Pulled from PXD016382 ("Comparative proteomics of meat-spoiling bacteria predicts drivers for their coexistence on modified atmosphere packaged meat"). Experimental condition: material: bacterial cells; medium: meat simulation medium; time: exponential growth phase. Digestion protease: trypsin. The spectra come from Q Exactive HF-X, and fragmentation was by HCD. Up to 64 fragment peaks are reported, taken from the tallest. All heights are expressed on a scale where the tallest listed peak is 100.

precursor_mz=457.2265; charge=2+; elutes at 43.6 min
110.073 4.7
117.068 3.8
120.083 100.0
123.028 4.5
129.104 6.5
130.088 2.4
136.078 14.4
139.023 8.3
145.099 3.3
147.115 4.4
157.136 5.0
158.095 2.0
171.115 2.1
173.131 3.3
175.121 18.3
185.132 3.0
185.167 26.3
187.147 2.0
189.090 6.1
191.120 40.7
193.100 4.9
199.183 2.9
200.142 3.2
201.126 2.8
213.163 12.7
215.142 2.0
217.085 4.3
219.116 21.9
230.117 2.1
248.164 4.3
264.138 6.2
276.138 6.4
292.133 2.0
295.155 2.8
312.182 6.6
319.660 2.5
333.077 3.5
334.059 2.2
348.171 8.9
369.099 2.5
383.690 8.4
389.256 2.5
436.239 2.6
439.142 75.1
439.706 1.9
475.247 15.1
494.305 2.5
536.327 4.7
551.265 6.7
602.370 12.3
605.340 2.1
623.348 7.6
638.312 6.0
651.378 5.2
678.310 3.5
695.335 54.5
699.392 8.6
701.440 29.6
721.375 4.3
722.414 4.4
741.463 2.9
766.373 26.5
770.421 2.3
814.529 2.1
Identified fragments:
110.073 Imm-H
120.083 Imm-F
136.078 Imm-Y
158.095 y1-NH3
175.121 y1
191.120 a2
219.116 b2
276.138 b3
292.133 int. AGY
295.155 y2-NH3
312.182 y2
319.660 y4^2
348.171 y5^2
383.690 y6^2
475.247 y3
638.312 y4
678.310 y5-NH3
695.335 y5
766.373 y6
Ranking:
1. FAGYYHR - near certain
Mods: none
Elemental formula: C44H56N12O10
Intensity explained: 52%
Specificity: one end was not made by the enzyme